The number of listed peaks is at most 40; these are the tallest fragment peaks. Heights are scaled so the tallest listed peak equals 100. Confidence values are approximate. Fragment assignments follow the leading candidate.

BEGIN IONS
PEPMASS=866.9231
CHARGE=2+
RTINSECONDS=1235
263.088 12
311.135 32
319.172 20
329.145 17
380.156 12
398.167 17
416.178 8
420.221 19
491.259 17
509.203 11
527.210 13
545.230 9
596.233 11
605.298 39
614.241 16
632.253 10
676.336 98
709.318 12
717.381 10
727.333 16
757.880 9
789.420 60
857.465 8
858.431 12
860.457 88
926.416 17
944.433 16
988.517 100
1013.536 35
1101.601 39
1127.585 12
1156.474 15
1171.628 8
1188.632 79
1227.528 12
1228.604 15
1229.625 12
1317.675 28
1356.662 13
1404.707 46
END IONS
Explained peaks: 319.172 [y3 +GSR] | 420.221 [y4 +T] | 491.259 [y5 +A] | 605.298 [y6 +N] | 676.336 [y7 +A] | 789.420 [y8 +I] | 860.457 [y9 +A] | 988.517 [y10 +Q] | 1101.601 [y11 +L] | 1188.632 [y12 +S] | 1317.675 [y13 +E] | 1404.707 [y14 +S] | 329.145 [b3 +EAQ] | 416.178 [b4 +S] | 632.253 [b6 +ES] | 944.433 [b9 +LQA] | 757.880 [y15-H2O(2+)] | 311.135 [b3-H2O] | 398.167 [b4-H2O] | 527.210 [b5-H2O] | 614.241 [b6-H2O] | 926.416 [b9-H2O]
Candidates:
1) EAQSESLQAIANATGSR: secure
PTMs: none | Chemical formula: C69H117N23O29 | Precursor error: -4.1 ppm | From protein: DUF676 domain-containing protein (BHS09_09705, A0AAE6FXQ5) | Neutral mass: 1731.832 Da

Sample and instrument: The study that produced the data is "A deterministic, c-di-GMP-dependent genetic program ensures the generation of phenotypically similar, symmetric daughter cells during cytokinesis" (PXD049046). Source species: Myxococcus xanthus. Proteins were subjected to digestion with trypsin. The mass spectrometer used was Orbitrap Exploris 480, with HCD as the fragmentation method.